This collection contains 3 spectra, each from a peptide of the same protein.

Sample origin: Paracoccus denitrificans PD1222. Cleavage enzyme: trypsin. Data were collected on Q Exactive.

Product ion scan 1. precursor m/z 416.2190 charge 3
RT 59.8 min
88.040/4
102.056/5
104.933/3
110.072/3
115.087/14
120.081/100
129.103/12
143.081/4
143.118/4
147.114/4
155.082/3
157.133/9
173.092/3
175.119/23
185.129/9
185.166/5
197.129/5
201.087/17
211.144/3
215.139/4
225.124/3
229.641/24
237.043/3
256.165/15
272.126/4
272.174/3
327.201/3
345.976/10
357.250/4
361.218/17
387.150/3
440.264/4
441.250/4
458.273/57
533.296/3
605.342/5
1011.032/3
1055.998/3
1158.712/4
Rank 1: AALAEADFPSVR
How sure: 99%
Explained peaks: 88.040 [immonium D], 102.056 [immonium E], 115.087 [a2], 120.081 [immonium F], 143.081 [b2], 157.133 [AL-CO internal], 173.092 [AE-CO internal], 175.119 [y1], 185.129 [AL internal], 201.087 [AE internal], 229.641 [y4++], 256.165 [b3], 272.126 [AEA internal], 327.201 [b4], 361.218 [y3], 387.150 [AEAD internal], 440.264 [y4-H2O], 441.250 [y4-NH3], 458.273 [y4], 605.342 [y5]

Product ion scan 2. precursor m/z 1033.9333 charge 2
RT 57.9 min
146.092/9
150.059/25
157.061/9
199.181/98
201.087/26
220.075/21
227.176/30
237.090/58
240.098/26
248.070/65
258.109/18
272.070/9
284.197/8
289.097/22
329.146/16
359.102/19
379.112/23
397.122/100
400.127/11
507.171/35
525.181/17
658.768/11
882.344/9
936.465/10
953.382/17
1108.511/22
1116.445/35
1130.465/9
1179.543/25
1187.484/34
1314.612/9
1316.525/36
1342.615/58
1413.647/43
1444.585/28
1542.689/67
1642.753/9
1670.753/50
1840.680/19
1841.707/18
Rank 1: IIGPAMTDHGDAYAEQC(cam)SM
How sure: 99%
Explained peaks: 150.059 [y1], 199.181 [a2], 201.087 [AE internal], 220.075 [C(cam)S-CO internal], 227.176 [b2], 237.090 [y2], 240.098 [EQ-H2O internal], 248.070 [C(cam)S internal], 258.109 [EQ internal], 284.197 [b3], 289.097 [QC(cam) internal], 329.146 [AEQ internal], 379.112 [y3-H2O], 397.122 [y3], 507.171 [y4-H2O], 525.181 [y4], 936.465 [b9], 1108.511 [b11], 1179.543 [b12], 1314.612 [a13], 1342.615 [b13], 1413.647 [b14], 1542.689 [b15], 1642.753 [a16], 1670.753 [b16], 1840.680 [y17]

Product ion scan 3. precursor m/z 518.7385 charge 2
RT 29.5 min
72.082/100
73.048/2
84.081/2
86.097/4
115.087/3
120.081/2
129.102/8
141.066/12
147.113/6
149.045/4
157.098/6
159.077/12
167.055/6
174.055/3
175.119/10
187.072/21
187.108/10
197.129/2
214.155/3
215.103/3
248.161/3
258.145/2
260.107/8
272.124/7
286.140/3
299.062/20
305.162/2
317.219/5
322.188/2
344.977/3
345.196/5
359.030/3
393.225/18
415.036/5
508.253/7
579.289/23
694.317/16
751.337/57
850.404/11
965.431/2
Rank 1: ADVGDADAFR
How sure: 99%
Explained peaks: 72.082 [immonium V], 120.081 [immonium F], 129.102 [VG-CO internal], 157.098 [VG internal], 159.077 [a2], 175.119 [y1], 187.072 [b2], 187.108 [DV-CO internal], 215.103 [DV internal], 258.145 [a3], 272.124 [DVG internal], 286.140 [b3], 305.162 [y2-NH3], 322.188 [y2], 393.225 [y3], 508.253 [y4], 579.289 [y5], 694.317 [y6], 751.337 [y7], 850.404 [y8], 965.431 [y9]

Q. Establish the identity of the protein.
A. Amino acid/amide ABC transporter substrate-binding protein, HAAT family (Pden_5095, A1BCB1).

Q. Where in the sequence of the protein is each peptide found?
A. ADVGDADAFR (311-320), AALAEADFPSVR (321-332), IIGPAMTDHGDAYAEQCSM (363-381).

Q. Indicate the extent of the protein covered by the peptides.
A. 41 of its 381 residues (11%).